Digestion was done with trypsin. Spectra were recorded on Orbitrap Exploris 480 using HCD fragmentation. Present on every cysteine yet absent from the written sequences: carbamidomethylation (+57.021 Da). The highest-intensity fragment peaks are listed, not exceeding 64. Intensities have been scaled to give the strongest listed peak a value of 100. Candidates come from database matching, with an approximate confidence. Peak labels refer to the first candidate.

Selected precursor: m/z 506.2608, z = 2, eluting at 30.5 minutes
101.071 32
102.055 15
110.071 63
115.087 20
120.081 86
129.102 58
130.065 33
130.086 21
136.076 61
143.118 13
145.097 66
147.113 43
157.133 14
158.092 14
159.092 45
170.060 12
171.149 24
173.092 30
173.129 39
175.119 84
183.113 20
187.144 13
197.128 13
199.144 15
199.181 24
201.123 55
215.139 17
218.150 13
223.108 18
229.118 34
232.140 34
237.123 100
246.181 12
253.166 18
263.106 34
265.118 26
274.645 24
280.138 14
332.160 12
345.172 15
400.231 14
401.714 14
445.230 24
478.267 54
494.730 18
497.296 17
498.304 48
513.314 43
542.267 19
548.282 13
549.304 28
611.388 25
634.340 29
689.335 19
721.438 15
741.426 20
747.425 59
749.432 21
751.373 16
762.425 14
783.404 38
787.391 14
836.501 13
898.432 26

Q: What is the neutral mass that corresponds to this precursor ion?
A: 1010.507 Da, found by subtracting 1.00728 from the m/z and multiplying the difference by 2.

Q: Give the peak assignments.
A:
- 147.113: y1
- 218.150: y2
- 478.267: y4
- 549.304: y5
- 783.404: y7
- 898.432: y8
- 229.118: b2
- 129.102: y1-H2O
- 130.086: y1-NH3
- 201.123: a2
- 332.160: internal-APY
- 120.081: F immonium
- 136.076: Y immonium

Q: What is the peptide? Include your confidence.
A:
- LDSFAPYAK (99%)

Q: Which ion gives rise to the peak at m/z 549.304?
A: The ion y5 gives the peak at m/z 549.304; it corresponds to the last 5 residues (APYAK), charge 1+.

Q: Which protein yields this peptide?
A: Acetolactate synthase (ScoT_16420, A0AA37FE91, Streptomyces albidoflavus), residues 312 to 320; the same sequence is also encoded elsewhere (other genes: 2).

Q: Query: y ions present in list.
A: y1, y2, y4, y5, y7 and y8.

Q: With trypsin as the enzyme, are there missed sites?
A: Count: 0.